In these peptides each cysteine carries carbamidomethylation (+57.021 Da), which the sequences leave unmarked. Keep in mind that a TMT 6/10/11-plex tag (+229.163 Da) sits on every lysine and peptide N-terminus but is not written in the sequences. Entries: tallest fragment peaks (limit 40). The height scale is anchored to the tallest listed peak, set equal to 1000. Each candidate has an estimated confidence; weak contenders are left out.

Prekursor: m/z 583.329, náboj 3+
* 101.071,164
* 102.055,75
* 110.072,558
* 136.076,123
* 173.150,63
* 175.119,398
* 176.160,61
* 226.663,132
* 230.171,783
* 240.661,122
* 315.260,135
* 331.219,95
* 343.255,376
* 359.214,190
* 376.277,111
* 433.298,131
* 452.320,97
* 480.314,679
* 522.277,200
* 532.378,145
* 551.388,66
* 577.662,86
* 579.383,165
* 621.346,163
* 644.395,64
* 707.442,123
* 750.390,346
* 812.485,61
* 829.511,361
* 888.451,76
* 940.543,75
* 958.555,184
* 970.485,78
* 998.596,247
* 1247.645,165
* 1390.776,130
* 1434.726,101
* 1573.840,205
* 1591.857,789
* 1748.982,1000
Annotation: [(175.119, "y1+"), (998.596, "y6+"), (359.214, "b1+"), (522.277, "b2+"), (621.346, "b3+"), (750.390, "b4+"), (644.395, "y3-NH3+"), (970.485, "b6-H2O+"), (102.055, "E immonium"), (110.072, "H immonium"), (136.076, "Y immonium"), (230.171, "cleaved tag")]
Best hit: EYVEHTVKER (high)
Mods: only the fixed ones
Formula: C72[13C]8H128N18[15N]2O23
Monoisotopic mass: 1746.9670 Da
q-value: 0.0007
Source protein: DnaJ homolog subfamily C member 8 (DNAJC8, O75937)
Residues: 128-137
Organism: Homo sapiens
Precursor neutral mass: 1746.965 Da

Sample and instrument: Biological source: Homo sapiens. Human iPSC-derived alveolar epithelial type 2 cells (iAEC2s) engineered with a doxycycline-inducible oncogenic KRAS G12D cassette were used to model the earliest events of lung adenocarcinoma initiation. Dox-exposed and vehicle-exposed cells were compared by TMT-labelled deep proteomics and phosphoproteomics; all eight samples were pooled in one TMT set, so every run holds both conditions. Proteolytic enzyme: trypsin. Spectrometer: Q Exactive HF-X. The software merged each recognised isotope cluster into one peak at charge 1.